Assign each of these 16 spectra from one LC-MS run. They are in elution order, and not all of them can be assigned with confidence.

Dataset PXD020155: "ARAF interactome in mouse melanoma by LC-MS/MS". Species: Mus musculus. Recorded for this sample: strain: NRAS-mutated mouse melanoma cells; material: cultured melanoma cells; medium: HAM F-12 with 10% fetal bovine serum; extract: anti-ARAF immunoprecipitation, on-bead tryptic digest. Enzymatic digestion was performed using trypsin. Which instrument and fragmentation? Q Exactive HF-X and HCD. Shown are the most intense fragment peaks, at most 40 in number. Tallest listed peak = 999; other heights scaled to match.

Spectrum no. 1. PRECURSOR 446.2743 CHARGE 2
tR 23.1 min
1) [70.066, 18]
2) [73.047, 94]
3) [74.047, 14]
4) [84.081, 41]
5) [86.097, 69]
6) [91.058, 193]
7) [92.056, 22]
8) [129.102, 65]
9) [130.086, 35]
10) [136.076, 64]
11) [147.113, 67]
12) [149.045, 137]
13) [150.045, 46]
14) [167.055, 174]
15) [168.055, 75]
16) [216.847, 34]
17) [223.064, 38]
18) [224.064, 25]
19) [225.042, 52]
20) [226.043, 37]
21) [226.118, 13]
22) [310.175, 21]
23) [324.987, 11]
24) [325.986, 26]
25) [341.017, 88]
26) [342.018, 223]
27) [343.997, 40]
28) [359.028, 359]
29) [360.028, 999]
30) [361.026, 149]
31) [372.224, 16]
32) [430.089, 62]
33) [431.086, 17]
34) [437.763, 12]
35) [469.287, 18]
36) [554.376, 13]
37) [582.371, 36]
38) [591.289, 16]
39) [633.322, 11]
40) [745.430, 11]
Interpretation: unidentified

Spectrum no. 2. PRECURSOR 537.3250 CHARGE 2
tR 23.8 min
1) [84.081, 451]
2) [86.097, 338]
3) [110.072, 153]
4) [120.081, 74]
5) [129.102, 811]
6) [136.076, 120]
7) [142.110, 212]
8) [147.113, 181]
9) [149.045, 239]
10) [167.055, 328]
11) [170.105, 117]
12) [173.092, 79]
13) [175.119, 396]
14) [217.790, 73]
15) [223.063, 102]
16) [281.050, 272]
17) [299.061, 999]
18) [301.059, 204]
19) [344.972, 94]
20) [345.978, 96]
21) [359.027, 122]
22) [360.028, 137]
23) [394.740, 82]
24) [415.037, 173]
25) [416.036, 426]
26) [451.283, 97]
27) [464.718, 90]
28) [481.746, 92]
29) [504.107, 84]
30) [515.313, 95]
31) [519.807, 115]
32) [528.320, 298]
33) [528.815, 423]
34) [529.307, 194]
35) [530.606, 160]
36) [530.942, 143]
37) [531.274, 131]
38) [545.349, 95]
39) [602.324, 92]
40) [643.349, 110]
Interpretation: TALDKTLRR
Confidence: 0.35
Close rivals: KALSELRTR (0.25)
More than one sequence is compatible with the scan.
Identified fragments, taking the likeliest candidate: 84.08 = Imm-K-NH3, 86.10 = Imm-L/I, 173.09 = b(2), 175.12 = y(1), 394.74 = y(6)++, 451.28 = y(7)++, 528.32 = parent-H2O++, 528.82 = parent-NH3++, 545.35 = y(4)

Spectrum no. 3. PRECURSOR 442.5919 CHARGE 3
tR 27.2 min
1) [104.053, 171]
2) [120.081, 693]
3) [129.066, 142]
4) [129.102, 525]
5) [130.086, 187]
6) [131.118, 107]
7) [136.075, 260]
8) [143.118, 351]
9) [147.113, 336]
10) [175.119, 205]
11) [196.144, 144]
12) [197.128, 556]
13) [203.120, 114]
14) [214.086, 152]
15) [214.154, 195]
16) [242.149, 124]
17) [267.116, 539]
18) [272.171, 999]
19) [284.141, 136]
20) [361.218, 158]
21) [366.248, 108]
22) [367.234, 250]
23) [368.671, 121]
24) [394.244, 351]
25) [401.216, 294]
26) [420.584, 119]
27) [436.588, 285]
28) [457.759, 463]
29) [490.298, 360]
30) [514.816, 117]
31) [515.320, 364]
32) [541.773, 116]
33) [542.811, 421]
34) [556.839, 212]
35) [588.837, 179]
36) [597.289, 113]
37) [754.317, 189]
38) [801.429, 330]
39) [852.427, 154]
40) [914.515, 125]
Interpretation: LQGILAYYTRK
Confidence: 0.60
Identified fragments: 129.10 = y(1)-H2O, 130.09 = y(1)-NH3, 136.08 = Imm-Y, 147.11 = y(1), 214.15 = a(2), 242.15 = b(2), 394.24 = b(4)-H2O, 401.22 = y(6)++, 436.59 = parent-H2O+++, 457.76 = y(7)++, 542.81 = y(9)++, 801.43 = y(6), 914.52 = y(7)

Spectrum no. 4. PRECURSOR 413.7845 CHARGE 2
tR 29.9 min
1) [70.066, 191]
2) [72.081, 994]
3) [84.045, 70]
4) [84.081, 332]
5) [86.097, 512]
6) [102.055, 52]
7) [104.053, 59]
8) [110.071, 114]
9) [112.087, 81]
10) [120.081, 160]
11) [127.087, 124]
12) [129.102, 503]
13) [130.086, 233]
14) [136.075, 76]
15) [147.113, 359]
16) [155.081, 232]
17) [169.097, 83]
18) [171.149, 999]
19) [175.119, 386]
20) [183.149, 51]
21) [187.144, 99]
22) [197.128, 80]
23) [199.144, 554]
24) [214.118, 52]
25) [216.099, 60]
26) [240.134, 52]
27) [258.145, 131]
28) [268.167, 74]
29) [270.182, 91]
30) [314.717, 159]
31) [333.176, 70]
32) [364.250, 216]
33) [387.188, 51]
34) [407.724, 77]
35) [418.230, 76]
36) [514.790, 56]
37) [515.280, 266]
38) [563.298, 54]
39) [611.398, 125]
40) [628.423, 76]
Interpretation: VVALLRR
Confidence: 0.45
Identified fragments: 72.08 = Imm-V, 86.10 = Imm-L/I, 112.09 = Imm-R-NH3, 171.15 = a(2), 175.12 = y(1), 199.14 = b(2), 270.18 = b(3), 314.72 = y(5)++, 364.25 = y(6)++, 611.40 = y(5)-NH3, 628.42 = y(5)

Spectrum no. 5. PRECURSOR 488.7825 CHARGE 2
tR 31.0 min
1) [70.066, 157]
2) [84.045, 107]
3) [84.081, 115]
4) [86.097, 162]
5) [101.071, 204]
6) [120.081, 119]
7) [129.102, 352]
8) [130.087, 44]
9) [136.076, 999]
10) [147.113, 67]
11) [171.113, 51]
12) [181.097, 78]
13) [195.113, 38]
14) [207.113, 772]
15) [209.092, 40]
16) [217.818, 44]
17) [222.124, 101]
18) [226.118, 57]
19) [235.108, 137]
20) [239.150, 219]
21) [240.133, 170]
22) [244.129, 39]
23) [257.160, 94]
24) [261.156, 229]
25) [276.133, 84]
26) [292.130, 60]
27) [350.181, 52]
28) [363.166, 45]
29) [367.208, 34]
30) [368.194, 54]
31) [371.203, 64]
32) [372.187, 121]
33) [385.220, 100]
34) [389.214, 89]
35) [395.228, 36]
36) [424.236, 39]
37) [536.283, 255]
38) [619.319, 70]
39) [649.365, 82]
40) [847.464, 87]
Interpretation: unidentified

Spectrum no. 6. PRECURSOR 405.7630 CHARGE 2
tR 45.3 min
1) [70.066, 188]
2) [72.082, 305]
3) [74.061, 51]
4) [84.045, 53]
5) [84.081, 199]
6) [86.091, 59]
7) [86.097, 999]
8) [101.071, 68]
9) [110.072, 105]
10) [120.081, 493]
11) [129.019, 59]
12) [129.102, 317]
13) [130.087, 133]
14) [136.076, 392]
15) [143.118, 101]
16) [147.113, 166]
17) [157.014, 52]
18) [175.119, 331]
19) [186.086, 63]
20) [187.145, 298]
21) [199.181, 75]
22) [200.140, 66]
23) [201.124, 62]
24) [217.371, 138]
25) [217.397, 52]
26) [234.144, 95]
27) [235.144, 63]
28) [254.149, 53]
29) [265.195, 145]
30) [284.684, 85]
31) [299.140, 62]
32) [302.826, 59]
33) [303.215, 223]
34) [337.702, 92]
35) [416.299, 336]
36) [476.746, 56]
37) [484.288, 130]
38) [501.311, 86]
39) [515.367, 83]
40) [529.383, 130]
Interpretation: [Gln->pyro-Glu]-QGILLKR
Confidence: 0.65
Identified fragments: 84.05 = a(1), 84.08 = Imm-K-NH3, 86.10 = Imm-L/I, 101.07 = Imm-Q, 175.12 = y(1), 254.15 = a(3), 265.20 = y(4)++, 303.22 = y(2), 416.30 = y(3), 529.38 = y(4)

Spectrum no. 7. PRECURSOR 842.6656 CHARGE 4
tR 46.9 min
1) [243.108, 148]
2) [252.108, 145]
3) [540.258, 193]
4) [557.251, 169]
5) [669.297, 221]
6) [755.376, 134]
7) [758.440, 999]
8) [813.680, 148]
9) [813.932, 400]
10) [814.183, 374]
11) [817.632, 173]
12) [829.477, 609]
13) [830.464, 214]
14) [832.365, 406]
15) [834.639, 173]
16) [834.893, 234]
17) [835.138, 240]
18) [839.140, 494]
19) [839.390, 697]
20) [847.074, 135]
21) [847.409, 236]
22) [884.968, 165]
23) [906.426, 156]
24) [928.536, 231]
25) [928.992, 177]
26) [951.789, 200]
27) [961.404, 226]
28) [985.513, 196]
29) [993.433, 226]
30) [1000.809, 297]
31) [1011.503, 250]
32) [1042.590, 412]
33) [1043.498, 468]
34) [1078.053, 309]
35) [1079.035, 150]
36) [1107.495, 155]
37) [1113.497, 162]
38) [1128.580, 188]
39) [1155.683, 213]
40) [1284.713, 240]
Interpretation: unassigned

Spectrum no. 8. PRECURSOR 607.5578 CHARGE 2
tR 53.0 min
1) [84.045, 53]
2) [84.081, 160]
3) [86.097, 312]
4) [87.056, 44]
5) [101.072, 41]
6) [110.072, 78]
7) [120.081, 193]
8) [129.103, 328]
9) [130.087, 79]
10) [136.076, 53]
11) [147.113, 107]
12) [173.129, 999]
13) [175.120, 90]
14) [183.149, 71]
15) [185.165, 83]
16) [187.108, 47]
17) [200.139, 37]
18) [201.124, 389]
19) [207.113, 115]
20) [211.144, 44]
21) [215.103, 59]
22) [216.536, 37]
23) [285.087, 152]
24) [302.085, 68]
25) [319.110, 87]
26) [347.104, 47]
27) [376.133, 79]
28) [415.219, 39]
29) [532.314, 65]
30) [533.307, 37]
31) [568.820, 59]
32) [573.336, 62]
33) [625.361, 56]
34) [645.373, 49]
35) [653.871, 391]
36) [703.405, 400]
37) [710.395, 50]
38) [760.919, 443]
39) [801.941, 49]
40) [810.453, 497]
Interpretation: no confident match

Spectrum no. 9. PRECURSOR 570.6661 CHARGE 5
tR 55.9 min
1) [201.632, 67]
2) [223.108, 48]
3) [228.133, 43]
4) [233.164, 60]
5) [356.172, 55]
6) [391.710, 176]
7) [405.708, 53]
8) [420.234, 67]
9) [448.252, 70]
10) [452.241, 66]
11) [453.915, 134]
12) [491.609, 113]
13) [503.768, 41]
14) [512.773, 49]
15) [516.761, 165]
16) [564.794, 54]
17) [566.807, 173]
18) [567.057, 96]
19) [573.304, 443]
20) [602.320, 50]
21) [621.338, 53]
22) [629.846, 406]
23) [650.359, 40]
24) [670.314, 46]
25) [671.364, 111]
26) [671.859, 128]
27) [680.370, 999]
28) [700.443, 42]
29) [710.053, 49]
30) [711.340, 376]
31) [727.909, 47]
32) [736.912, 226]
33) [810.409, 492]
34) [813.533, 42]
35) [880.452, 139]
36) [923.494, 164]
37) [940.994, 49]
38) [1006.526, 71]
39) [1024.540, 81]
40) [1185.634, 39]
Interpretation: unassigned

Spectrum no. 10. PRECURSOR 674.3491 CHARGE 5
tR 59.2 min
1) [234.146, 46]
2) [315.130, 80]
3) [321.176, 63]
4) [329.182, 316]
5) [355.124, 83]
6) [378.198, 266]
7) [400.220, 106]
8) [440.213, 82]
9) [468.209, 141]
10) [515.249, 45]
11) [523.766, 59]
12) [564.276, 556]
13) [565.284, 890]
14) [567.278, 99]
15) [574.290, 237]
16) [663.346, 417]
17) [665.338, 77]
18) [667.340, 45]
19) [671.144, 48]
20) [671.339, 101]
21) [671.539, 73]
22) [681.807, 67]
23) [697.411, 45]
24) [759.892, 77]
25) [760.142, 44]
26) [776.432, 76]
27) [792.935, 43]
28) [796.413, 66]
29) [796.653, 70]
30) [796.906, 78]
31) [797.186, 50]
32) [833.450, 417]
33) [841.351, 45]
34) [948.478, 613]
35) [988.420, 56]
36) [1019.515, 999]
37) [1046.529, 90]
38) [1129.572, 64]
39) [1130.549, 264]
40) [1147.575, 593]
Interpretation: none found
Several fragments fit a peptide of similar m/z: SIQADGLVWGSSK, charge 2, m/z 674.35; its peaks: 234.15 = y(2), 321.18 = y(3), 329.18 = b(3), 378.20 = y(4), 400.22 = b(4), 515.25 = b(5), 564.28 = y(5), 663.35 = y(6), 776.43 = y(7), 833.45 = y(8), 948.48 = y(9), 1019.52 = y(10), 1147.58 = y(11)

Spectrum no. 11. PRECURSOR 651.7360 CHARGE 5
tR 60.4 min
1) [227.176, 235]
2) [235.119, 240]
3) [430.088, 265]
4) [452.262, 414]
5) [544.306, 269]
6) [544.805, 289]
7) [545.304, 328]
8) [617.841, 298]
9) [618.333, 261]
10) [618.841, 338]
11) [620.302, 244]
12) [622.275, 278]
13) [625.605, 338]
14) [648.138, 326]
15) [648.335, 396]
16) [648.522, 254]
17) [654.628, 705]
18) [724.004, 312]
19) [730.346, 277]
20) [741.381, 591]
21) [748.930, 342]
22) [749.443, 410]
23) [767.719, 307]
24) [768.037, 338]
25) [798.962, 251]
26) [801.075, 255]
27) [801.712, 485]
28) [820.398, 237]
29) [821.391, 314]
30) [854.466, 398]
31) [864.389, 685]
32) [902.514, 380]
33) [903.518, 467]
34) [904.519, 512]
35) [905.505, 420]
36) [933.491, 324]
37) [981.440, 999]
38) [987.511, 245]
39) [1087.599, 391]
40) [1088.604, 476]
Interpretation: none found

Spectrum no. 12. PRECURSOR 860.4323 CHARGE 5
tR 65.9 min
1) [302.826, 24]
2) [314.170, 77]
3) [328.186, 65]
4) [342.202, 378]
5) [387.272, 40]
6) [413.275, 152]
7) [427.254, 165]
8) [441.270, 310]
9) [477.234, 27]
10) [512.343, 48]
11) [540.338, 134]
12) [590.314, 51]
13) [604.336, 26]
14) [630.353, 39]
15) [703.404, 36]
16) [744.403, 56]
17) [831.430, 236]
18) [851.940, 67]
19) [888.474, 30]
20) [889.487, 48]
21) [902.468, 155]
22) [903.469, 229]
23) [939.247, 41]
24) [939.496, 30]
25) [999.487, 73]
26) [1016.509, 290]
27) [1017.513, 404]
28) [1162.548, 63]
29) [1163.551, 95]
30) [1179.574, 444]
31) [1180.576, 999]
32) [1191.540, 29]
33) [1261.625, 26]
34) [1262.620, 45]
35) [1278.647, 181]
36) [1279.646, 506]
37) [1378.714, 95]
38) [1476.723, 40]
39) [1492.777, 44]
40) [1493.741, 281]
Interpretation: no confident match

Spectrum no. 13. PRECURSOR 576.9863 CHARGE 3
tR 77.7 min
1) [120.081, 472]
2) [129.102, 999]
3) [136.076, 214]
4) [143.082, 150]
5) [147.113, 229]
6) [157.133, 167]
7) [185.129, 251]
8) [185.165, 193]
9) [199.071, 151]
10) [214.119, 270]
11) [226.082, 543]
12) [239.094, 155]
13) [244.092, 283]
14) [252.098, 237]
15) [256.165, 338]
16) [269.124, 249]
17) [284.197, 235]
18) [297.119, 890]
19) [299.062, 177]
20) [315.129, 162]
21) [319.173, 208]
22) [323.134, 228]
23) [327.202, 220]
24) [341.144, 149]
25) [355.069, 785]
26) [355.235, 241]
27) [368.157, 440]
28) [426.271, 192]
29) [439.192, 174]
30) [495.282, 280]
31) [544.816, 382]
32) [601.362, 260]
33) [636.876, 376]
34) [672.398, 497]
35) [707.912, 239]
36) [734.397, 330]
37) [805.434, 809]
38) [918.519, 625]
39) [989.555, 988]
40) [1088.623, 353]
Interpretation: no confident match

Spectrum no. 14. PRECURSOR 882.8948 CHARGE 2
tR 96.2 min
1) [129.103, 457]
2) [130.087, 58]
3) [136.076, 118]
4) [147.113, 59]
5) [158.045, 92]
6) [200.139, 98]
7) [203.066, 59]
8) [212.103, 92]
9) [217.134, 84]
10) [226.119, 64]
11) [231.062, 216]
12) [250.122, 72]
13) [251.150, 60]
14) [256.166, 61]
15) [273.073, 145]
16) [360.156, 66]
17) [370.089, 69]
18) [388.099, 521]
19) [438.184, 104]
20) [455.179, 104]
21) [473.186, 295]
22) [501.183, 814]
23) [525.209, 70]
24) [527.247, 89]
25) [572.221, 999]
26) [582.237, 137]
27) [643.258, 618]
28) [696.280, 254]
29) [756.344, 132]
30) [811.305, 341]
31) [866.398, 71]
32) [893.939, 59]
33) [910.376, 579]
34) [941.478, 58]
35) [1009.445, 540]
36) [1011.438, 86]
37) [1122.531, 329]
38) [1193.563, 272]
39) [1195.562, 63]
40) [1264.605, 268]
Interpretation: none found

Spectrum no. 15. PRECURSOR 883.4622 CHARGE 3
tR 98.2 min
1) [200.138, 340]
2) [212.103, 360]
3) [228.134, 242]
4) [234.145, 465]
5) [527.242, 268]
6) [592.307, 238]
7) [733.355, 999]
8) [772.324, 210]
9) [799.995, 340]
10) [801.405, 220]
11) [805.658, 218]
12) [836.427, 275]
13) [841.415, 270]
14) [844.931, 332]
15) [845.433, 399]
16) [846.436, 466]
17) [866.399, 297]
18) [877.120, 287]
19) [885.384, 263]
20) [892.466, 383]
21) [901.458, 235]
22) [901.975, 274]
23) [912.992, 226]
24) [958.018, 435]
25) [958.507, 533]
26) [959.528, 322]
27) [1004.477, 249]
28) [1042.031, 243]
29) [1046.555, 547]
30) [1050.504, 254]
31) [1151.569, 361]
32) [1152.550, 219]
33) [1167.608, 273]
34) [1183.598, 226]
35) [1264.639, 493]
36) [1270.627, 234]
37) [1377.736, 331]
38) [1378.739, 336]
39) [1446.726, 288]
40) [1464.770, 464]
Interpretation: unknown

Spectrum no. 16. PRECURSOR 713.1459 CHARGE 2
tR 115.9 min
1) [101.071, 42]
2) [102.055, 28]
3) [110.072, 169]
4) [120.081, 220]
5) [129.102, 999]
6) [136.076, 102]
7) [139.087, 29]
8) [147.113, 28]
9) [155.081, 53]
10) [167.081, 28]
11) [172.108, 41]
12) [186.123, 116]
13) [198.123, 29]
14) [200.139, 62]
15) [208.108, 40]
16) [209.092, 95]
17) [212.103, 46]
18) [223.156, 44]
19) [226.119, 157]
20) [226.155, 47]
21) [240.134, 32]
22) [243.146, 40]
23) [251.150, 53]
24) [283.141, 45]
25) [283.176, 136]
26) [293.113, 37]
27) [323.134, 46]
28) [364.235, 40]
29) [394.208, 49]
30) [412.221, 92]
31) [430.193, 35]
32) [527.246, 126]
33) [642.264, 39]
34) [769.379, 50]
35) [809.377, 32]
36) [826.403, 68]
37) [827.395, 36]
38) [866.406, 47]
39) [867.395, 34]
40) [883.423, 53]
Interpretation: no reliable match